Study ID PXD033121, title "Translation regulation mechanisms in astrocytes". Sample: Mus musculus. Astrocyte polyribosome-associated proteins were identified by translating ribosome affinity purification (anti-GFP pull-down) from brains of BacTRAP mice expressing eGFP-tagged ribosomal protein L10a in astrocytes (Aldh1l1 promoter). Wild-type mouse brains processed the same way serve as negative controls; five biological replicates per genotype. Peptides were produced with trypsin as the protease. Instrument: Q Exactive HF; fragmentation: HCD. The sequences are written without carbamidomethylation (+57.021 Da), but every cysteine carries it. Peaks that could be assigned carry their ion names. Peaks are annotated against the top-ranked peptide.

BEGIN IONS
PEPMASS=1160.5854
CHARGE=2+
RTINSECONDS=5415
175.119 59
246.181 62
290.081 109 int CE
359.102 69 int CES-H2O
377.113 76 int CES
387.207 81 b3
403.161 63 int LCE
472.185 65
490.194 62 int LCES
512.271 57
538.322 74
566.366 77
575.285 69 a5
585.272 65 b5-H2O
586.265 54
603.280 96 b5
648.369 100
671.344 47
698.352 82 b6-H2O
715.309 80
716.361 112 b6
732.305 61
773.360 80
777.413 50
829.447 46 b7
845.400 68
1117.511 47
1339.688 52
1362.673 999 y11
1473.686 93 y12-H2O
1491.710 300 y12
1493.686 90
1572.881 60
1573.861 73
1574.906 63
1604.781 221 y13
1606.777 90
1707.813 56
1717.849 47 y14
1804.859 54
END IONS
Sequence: LLCESLLEPGCQLESLW[+31.9898]IK
Reliability: 35%